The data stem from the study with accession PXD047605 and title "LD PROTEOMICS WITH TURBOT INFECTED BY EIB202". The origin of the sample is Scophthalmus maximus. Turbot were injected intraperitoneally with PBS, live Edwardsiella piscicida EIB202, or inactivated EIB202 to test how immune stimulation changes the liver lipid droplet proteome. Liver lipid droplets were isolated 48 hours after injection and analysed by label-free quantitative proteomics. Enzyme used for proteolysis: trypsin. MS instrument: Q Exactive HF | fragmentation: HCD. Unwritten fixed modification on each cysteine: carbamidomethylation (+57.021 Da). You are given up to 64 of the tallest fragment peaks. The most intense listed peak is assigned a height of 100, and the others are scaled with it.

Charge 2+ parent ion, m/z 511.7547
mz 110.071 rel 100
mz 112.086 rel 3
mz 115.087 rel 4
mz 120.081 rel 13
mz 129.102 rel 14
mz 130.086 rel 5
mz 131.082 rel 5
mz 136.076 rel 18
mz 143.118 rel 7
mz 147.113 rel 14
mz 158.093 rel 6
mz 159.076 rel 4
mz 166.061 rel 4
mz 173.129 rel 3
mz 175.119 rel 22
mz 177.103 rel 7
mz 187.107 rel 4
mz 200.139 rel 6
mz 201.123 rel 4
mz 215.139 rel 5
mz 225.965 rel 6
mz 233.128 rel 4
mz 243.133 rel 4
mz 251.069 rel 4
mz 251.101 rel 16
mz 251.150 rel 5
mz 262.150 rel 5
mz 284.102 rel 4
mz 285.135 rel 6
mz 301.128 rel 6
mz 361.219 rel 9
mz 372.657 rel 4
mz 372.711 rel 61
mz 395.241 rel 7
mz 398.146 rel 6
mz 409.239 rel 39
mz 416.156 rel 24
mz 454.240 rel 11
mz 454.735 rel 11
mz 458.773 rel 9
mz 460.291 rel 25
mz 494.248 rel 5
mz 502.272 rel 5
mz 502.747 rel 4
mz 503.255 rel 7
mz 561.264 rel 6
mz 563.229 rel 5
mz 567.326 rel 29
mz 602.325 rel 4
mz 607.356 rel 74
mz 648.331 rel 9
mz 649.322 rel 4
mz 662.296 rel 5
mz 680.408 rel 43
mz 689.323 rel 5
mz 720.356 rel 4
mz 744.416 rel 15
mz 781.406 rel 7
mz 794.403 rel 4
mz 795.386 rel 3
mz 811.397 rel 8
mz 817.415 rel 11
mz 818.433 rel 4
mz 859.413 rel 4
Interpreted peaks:
- 175.12: y(1)
- 262.15: y(2)
- 361.22: y(3)
- 460.29: y(4)
- 607.36: y(5)
- 744.42: y(6)
- 372.71: y(6)++
- 454.24: y(7)++
- 416.16: b(3)
- 563.23: b(4)
- 662.30: b(5)
- 158.09: y(1)-NH3
- 398.15: b(3)-H2O
- 251.10: a(2)
- 502.75: prec-H2O++
- 187.11: int(VS)
- 285.14: int(HF)
- 301.13: int(YH)
- 110.07: imm(H)
- 112.09: imm(R-NH3)
- 120.08: imm(F)
- 136.08: imm(Y)
Shortlist:
- DYHFVVSR (99%)
Mods: none
Elemental formula: C47H67N13O13
Theoretical neutral mass: 1021.4981 Da
Error: -3.2 ppm
Cleavages seen: 7 of 7
Taxon: Scophthalmus maximus